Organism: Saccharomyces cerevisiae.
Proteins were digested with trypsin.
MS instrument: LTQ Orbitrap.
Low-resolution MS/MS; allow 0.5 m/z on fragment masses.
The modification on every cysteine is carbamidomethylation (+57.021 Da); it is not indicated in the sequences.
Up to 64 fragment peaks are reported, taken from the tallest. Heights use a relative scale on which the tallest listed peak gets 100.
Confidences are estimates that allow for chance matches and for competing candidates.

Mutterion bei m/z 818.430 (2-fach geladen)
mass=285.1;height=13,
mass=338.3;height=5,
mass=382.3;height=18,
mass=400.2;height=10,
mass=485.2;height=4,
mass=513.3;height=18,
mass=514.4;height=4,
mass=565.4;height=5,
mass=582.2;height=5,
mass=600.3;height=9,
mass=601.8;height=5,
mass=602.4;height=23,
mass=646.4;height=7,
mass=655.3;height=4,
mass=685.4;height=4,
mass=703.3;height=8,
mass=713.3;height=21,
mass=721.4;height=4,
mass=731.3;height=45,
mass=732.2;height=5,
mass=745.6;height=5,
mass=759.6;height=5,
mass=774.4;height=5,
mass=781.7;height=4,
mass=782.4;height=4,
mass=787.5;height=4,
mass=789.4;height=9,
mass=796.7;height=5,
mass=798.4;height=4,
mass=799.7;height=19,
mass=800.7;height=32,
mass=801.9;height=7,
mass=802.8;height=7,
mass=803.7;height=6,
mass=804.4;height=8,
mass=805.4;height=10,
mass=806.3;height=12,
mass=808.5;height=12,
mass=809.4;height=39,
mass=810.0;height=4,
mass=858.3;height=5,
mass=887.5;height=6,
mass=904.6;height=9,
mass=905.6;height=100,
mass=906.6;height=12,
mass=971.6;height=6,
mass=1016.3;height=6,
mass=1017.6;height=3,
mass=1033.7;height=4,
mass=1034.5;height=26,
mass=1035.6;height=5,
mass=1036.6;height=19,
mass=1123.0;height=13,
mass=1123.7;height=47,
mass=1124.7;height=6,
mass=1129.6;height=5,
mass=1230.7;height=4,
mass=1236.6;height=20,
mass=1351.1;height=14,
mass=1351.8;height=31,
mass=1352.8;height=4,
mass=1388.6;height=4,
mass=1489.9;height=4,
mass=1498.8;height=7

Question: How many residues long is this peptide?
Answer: 15 residues.

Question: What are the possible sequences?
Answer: HFDISMPSLPVSATK[Label:13C(6)] (99%)

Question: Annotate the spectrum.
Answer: y9+ 905.6 | y11+ 1123.7 | b6+ 731.3 | prec-H2O++ 809.4 | y13+ 1351.8 | b6-H2O+ 713.3 | y12+ 1236.6 | y10+ 1036.6 | b4+ 513.3 | b2+ 285.1 | y9+ 13C 906.6 | y8+ 808.5 | b3+ 400.2 | b5+ 600.3 | a6+ 703.3 | y14+ 1498.8 | y11+ 13C 1124.7 | b5-H2O+ 582.2 | b6+ 13C 732.2 | y13+ 13C 1352.8 | a4+ 485.2 | y7+ 721.4 | b4+ 13C 514.4

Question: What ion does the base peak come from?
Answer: m/z 905.6 is due to y9+, that is, the last 9 residues (PSLPVSATK), charge 1+.

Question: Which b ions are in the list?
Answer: b2, b3, b4, b5 and b6.